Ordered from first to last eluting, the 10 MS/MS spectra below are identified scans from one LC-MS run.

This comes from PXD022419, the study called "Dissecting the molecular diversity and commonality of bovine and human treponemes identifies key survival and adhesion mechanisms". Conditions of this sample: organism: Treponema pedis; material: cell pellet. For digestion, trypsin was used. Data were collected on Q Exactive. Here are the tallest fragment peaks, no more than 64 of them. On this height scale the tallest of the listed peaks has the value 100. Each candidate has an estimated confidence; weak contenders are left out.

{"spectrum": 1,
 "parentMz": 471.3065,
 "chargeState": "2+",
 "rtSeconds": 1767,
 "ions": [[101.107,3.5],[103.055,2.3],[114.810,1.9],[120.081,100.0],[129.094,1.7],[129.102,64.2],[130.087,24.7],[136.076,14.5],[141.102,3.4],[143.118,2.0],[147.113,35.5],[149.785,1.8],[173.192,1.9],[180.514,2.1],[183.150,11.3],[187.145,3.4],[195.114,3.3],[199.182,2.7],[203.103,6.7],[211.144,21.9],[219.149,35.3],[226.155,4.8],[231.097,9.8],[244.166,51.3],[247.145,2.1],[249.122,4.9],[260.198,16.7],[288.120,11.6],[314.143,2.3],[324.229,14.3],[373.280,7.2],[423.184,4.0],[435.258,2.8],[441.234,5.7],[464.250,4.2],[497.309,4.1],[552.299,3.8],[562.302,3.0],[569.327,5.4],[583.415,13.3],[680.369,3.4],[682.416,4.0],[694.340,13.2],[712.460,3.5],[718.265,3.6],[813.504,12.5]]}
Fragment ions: 147.113 y1; 260.198 y2; 373.280 y3; 583.415 y5; 712.460 y6; 813.504 y7; 569.327 b5; 682.416 b6; 129.102 y1-H2O; 130.087 y1-NH3; 552.299 b5-NH3; 101.107 a1; 324.229 int. PLI; 441.234 int. TEPL
Assignment: KTEPLILK
Match confidence: almost certain, 99%
Also possible: none in contention
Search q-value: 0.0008
Neutral mass: 940.598 Da

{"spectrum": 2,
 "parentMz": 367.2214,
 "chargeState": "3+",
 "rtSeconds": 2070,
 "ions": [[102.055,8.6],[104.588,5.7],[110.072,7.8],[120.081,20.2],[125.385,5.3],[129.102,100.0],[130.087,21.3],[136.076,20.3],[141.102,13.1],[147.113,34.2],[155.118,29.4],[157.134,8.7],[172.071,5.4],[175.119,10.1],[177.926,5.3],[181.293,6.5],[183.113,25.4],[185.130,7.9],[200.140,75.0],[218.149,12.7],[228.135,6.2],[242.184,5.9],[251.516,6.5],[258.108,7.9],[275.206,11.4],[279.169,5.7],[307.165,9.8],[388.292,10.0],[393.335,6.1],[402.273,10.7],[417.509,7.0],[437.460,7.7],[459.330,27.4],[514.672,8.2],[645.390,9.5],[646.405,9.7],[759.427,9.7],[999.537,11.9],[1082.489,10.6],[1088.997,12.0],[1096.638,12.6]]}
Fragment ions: 147.113 y1; 275.206 y2; 388.292 y3; 459.330 y4; 645.390 y6; 759.427 y7; 228.135 b2; 129.102 y1-H2O; 130.087 y1-NH3; 200.140 a2; 258.108 int. GEA; 102.055 immonium E
Assignment: NILNGEALKK
Match confidence: almost certain, 99%
Also possible: none in contention
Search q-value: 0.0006
Neutral mass: 1098.642 Da

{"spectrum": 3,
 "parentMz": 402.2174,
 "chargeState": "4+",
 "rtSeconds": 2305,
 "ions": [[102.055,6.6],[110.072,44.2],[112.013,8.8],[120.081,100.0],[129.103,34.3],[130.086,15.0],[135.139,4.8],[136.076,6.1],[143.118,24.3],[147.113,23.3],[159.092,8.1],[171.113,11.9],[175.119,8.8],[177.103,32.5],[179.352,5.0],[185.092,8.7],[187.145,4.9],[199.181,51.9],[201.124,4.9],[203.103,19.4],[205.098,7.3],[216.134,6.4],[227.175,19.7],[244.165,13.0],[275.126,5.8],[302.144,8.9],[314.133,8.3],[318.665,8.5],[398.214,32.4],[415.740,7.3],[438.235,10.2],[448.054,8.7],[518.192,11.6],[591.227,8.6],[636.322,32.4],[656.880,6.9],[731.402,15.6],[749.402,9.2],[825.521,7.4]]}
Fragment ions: 147.113 y1; 398.214 y3; 636.322 y5; 318.665 y5²⁺; 749.402 y6; 314.133 b3; 518.192 b5; 129.103 y1-H2O; 130.086 y1-NH3; 731.402 y6-H2O; 171.113 a2; 110.072 immonium H
Assignment: TPDM[Oxidation]GILIITHHNK
Match confidence: highly likely, 90%
Also possible: none in contention
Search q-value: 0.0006
Neutral mass: 1604.840 Da

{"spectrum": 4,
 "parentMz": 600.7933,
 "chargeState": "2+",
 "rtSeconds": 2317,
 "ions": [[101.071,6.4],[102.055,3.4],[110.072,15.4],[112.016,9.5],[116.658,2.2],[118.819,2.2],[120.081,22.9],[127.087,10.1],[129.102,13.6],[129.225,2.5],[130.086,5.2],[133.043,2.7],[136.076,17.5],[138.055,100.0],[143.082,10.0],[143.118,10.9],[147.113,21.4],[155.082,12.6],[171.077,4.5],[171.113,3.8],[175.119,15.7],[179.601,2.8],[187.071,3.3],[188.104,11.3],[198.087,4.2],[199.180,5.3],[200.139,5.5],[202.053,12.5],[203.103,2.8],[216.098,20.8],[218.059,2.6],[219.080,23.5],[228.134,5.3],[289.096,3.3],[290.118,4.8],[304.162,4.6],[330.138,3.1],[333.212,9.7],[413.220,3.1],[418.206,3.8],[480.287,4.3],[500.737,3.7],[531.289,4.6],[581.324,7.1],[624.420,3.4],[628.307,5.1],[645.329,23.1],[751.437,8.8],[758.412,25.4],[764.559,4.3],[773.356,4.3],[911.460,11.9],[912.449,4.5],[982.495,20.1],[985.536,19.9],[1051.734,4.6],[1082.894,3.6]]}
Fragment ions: 147.113 y1; 333.212 y3; 480.287 y4; 581.324 y5; 751.437 y7; 911.460 y8; 982.495 y9; 219.080 b2; 290.118 b3; 129.102 y1-H2O; 130.086 y1-NH3; 155.082 b2-CH4SO; 289.096 int. AC[Carbamidomethyl]G; 120.081 immonium F; 133.043 immonium C(cam)
Assignment: AM[Oxidation]AC[Carbamidomethyl]GLTFSVK
Match confidence: almost certain, 99%
Also possible: none in contention
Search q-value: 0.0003
Neutral mass: 1199.572 Da
Likely co-fragmented peptide: NTNLLNLNER/2 at m/z 600.82, with 175.119 y1; 216.098 b2; 304.162 y2; 418.206 y3; 531.289 y4; 645.329 y5; 758.412 y6

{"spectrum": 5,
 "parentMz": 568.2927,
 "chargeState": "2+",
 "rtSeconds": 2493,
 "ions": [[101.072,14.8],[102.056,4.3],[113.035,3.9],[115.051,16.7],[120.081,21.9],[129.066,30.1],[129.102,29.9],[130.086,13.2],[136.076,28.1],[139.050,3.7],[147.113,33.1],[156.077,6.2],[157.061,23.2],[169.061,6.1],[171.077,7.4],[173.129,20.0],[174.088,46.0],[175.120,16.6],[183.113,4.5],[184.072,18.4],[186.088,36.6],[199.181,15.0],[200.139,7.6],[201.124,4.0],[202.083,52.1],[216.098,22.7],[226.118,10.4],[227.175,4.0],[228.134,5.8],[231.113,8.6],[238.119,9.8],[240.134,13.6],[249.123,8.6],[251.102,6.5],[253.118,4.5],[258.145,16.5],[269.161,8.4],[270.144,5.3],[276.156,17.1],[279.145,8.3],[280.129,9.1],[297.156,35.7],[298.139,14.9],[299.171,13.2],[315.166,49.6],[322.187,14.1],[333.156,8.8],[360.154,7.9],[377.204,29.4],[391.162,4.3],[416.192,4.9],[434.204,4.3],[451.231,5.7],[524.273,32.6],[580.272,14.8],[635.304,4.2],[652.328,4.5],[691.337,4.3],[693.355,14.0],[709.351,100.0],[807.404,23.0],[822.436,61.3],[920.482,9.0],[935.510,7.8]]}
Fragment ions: 175.120 y1; 322.187 y2; 451.231 y3; 580.272 y4; 693.355 y5; 807.404 y6; 920.482 y7; 216.098 b2; 434.204 y3-NH3; 102.056 immonium E; 120.081 immonium F
Assignment: TNLNIEEFR
Match confidence: highly likely, 90%
Also possible: none in contention
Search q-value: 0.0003
Neutral mass: 1134.571 Da
Likely co-fragmented peptide: NSLIGQFTEK/2 at m/z 568.80, with 147.113 y1; 202.083 b2; 276.156 y2; 315.166 b3; 377.204 y3; 524.273 y4; 652.328 y5; 709.351 y6; 822.436 y7

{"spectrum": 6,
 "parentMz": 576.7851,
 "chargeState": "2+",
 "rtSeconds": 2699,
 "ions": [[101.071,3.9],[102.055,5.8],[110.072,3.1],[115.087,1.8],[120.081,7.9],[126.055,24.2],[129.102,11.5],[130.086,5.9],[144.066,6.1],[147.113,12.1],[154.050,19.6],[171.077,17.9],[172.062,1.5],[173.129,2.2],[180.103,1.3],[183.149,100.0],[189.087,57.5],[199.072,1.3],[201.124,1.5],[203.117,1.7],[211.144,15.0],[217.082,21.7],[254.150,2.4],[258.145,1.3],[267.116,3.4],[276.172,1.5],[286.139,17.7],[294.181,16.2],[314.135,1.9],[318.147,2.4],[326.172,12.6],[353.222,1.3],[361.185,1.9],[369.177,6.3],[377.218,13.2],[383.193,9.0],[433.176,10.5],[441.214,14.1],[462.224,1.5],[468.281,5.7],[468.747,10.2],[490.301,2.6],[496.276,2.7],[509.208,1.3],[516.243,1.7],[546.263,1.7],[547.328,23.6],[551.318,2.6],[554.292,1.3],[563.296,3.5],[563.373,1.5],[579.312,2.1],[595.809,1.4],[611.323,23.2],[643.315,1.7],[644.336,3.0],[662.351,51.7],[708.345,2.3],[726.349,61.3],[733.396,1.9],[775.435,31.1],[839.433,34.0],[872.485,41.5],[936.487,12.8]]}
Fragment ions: 147.113 y1; 294.181 y2; 441.214 y3; 611.323 y5; 726.349 y6; 839.433 y7; 936.487 y8; 468.747 y8²⁺; 217.082 b2; 314.135 b3; 129.102 y1-H2O; 130.086 y1-NH3; 276.172 y2-H2O; 377.218 y3-CH4SO; 490.301 y4-CH4SO; 547.328 y5-CH4SO; 662.351 y6-CH4SO; 708.345 y6-H2O; 775.435 y7-CH4SO; 872.485 y8-CH4SO; 199.072 b2-H2O; 189.087 a2; 286.139 a3; 318.147 int. GLM[Oxidation]; 326.172 int. PID; 383.193 int. PIDG; 433.176 int. DGLM[Oxidation]; 496.276 int. PIDGL; 643.315 int. PIDGLM[Oxidation]; 102.055 immonium E; 120.081 immonium F
Assignment: SEPIDGLM[Oxidation]FK
Match confidence: almost certain, 99%
Also possible: none in contention
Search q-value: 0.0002
Neutral mass: 1151.556 Da

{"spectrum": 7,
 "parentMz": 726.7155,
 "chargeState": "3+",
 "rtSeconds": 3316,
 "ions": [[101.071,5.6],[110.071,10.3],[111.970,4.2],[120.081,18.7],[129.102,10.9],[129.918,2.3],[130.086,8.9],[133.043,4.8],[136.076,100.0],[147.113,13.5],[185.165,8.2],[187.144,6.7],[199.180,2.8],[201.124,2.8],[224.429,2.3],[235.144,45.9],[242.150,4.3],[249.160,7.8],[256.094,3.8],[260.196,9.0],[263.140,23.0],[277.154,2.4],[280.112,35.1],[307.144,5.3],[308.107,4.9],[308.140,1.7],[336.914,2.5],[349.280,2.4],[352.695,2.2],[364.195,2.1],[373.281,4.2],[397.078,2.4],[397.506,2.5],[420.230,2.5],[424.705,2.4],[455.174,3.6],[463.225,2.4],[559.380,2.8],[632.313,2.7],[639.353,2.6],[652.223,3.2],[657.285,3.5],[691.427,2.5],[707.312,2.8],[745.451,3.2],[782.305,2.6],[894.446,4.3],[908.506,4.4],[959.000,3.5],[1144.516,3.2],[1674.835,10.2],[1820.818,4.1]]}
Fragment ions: 147.113 y1; 260.196 y2; 373.281 y3; 187.144 y3²⁺; 559.380 y5; 745.451 y7; 908.506 y8; 1674.835 y15; 263.140 b2; 129.102 y1-H2O; 130.086 y1-NH3; 235.144 a2; 242.150 int. IQ; 249.160 int. YI-CO; 277.154 int. YI; 101.071 immonium Q; 110.071 immonium H; 133.043 immonium C(cam); 136.076 immonium Y
Assignment: VYIQC[Carbamidomethyl]GGHEILYADSVLLK
Match confidence: highly likely, 90%
Also possible: none in contention
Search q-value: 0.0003
Neutral mass: 2177.125 Da

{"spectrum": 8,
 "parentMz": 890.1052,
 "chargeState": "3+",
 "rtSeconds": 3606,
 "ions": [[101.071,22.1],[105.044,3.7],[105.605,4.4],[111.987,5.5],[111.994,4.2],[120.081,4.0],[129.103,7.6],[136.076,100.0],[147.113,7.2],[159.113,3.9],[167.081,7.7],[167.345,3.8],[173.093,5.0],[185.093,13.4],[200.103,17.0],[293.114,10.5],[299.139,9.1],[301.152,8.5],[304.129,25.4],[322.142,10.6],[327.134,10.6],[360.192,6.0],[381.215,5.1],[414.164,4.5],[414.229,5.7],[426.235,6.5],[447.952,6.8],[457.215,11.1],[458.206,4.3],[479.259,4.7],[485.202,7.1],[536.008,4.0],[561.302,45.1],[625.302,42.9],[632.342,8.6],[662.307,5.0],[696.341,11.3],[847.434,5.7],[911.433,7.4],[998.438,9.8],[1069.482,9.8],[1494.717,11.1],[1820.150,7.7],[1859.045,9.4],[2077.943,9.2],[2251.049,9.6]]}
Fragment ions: 147.113 y1; 381.215 y3; 625.302 y5; 696.341 y6; 911.433 y8; 1069.482 y10; 1494.717 y14; 322.142 b3; 485.202 b4; 129.103 y1-H2O; 561.302 y5-CH4SO; 632.342 y6-CH4SO; 847.434 y8-CH4SO; 304.129 b3-H2O; 167.081 int. PS-H2O; 173.093 int. TA; 185.093 int. PS; 200.103 int. AQ; 299.139 int. YY-CO; 301.152 int. TAQ; 327.134 int. YY; 414.164 int. SYY; 426.235 int. QLPS; 101.071 immonium Q; 120.081 immonium F; 136.076 immonium Y
Assignment: ASYYYLTAQLPSIQASSQAPM[Oxidation]SFK
Match confidence: highly likely, 90%
Also possible: none in contention
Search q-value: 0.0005
Neutral mass: 2667.294 Da

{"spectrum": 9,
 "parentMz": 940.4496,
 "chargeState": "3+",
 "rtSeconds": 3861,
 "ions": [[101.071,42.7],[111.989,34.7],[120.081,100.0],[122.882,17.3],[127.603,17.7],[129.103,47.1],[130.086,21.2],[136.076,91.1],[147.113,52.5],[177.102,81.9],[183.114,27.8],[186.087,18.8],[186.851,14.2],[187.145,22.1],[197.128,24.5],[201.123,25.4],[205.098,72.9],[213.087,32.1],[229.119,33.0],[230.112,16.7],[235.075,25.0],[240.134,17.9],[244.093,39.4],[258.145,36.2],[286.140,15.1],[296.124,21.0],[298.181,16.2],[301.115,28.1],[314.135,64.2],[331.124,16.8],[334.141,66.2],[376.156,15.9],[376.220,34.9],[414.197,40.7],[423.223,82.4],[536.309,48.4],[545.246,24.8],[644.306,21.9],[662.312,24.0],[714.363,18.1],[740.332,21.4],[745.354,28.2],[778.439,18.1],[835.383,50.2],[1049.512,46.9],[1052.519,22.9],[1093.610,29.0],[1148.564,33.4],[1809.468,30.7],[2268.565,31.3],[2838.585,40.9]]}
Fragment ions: 147.113 y1; 376.220 y3; 835.383 y7; 1049.512 y9; 205.098 b2; 334.141 b3; 129.103 y1-H2O; 130.086 y1-NH3; 258.145 y2-NH3; 745.354 b8-H2O; 177.102 a2; 230.112 int. SAA; 296.124 int. PDT-H2O; 314.135 int. PDT; 101.071 immonium Q; 120.081 immonium F; 136.076 immonium Y
Assignment: GFESISAAVSM[Oxidation]VPDTYVTLDNETTQK
Match confidence: highly likely, 90%
Also possible: none in contention
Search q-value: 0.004
Neutral mass: 2818.327 Da

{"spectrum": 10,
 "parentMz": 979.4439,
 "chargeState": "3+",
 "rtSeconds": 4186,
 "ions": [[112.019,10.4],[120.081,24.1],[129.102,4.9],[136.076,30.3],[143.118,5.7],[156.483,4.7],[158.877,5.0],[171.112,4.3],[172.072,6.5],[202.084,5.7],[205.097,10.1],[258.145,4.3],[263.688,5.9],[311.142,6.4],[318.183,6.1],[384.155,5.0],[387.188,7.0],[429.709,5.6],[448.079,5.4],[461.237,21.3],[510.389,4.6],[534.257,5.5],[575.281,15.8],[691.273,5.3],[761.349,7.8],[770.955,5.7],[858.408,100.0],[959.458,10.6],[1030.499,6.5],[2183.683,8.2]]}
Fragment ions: 461.237 y4; 575.281 y5; 761.349 y6; 858.408 y7; 429.709 y7²⁺; 959.458 y8; 205.097 b2; 318.183 b3; 534.257 b5; 1030.499 b9; 129.102 y1-H2O; 258.145 y2-H2O; 387.188 y3-NH3; 143.118 int. GI-CO; 171.112 int. GI; 172.072 int. NG; 202.084 int. NS; 311.142 int. YF; 384.155 int. GYY; 120.081 immonium F; 136.076 immonium Y
Assignment: FGITDIGYYFNSDQNGNATPWNGQEK
Match confidence: highly likely, 90%
Also possible: none in contention
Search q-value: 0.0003
Neutral mass: 2935.310 Da